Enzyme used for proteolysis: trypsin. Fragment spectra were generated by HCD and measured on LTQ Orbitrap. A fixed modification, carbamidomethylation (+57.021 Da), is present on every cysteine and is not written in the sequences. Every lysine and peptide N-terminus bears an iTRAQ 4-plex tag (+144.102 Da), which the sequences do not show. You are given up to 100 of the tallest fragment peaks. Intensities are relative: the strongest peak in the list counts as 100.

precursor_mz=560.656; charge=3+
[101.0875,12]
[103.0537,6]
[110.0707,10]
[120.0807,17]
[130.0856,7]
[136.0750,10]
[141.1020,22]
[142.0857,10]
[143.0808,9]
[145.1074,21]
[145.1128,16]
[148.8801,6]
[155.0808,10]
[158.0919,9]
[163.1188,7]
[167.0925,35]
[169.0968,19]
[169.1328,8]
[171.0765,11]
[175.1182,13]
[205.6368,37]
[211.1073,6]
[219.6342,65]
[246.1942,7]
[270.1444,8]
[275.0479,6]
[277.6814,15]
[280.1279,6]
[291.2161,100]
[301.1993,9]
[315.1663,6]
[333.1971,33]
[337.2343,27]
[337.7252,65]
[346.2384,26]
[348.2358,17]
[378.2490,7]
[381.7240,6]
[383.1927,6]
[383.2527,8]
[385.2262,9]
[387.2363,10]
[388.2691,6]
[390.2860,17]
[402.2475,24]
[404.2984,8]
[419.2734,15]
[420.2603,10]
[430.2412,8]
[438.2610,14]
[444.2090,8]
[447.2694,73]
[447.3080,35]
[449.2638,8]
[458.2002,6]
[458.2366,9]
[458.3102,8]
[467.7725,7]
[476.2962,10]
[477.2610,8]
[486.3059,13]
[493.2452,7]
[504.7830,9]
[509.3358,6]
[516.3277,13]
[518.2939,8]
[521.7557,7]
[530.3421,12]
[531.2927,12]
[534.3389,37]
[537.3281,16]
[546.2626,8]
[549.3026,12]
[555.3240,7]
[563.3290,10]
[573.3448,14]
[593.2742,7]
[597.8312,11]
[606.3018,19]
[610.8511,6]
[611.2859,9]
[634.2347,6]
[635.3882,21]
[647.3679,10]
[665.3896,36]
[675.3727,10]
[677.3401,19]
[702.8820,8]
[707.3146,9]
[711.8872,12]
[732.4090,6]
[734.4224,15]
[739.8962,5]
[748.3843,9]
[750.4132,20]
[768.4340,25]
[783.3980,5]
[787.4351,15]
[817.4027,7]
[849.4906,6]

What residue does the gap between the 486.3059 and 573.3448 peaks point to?
The two peaks differ by 87.0389; this matches serine (S), residue mass 87.0320.

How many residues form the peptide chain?
It contains 11 residues.

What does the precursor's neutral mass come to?
Using (m/z − 1.00728) × 3, the mass is 1678.946 Da.

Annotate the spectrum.
  291.2161 y1
  337.7252 y3-NH3++
  346.2384 y3++
  387.2363 b2
  438.2610 y5-H2O++
  447.2694 y5++
  458.3102 a3
  486.3059 b3
  504.7830 y6++
  555.3240 b4-H2O
  573.3448 b4
  597.8312 y8++
  647.3679 y9++
  702.8820 y10-H2O++
  711.8872 y10++
  787.4351 b6

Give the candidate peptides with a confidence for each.
LEVSVDSDQKK - good